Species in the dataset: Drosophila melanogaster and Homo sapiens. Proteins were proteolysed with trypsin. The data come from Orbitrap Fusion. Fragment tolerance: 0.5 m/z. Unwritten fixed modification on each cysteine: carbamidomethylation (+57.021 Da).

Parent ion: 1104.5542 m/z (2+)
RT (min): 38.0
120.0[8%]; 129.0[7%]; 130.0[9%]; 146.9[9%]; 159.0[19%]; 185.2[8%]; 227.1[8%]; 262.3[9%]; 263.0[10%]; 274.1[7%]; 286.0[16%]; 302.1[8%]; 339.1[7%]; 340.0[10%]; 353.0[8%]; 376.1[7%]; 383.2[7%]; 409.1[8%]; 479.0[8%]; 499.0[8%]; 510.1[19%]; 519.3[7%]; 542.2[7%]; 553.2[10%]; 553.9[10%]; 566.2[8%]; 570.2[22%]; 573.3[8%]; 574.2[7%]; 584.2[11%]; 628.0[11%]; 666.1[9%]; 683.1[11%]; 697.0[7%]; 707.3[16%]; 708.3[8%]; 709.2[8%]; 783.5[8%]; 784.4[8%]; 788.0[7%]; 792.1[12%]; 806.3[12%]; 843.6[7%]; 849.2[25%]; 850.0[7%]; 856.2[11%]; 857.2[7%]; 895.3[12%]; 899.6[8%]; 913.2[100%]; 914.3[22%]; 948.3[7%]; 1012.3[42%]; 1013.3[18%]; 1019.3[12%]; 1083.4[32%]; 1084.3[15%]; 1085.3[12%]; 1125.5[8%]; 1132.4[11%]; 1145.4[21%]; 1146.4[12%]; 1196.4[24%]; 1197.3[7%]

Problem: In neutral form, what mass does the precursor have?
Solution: The value is 2207.094 Da, the product of (m/z − 1.00728) and 2.

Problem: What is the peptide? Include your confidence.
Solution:
1) ADVVNAITEVLAVGCSVTM[Oxidation]SR	confident

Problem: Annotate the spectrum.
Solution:
* 159.0 = a2
* 286.0 = b3
* 409.1 = y3
* 499.0 = b5
* 510.1 = y4
* 553.2 = b6-NH3
* 570.2 = b6
* 666.1 = b7-NH3
* 683.1 = b7
* 784.4 = b8
* 856.2 = y7
* 857.2 = y7 13C
* 895.3 = b9-H2O or y8-H2O
* 913.2 = y8
* 914.3 = y8 13C
* 1012.3 = y9
* 1013.3 = y9 13C
* 1083.4 = y10
* 1084.3 = y10 13C
* 1125.5 = b11
* 1196.4 = y11
* 1197.3 = y11 13C

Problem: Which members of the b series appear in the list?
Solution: b3, b5, b6, b7, b8 and b11.